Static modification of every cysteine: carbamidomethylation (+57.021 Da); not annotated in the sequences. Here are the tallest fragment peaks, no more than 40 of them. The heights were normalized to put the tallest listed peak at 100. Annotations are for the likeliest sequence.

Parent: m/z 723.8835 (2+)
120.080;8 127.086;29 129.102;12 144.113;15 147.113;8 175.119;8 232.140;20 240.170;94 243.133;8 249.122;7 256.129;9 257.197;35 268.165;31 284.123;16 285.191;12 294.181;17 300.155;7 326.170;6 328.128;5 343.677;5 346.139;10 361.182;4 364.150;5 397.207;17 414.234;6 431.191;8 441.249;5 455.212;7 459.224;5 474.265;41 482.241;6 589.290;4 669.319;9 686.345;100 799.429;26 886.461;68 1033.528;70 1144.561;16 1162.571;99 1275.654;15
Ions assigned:
- 175.119: y1 +R
- 232.140: y2 +G
- 361.182: y3 +E
- 474.265: y4 +L
- 589.290: y5 +D
- 686.345: y6 +P
- 343.677: y6^2
- 799.429: y7 +L
- 886.461: y8 +S
- 1033.528: y9 +F
- 1162.571: y10 +E
- 1275.654: y11 +I
- 285.191: b2 +(+43.01)-KI
- 414.234: b3 +E
- 669.319: y6-NH3
- 1144.561: y10-H2O
- 268.165: b2-NH3
- 397.207: b3-NH3
- 144.113: a1
- 257.197: a2
- 243.133: internal-IE
- 300.155: internal-LEG
- 326.170: internal-LPD
- 346.139: internal-EFS-H2O
- 364.150: internal-EFS
- 455.212: internal-PDLE
- 120.080: Imm-F
Peptide call: (+43.01)-KIEFSLPDLEGR (prob. 99%)
Molecular formula: C64H103N17O21 | Precursor mass error: +0.7 ppm | Protein match: 26S proteasome regulatory subunit 7 (PSMC2, P35998)

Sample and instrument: Organism(s): Homo sapiens. Sample details: clinical group: histologically normal; time: adult; material: CD4+ T cells; extract: basic reversed-phase peptide fractionation; method: basic reversed-phase fractionation, LTQ Orbitrap Elite; fraction: 24. Protease used: trypsin. The experiment used HCD for fragmentation.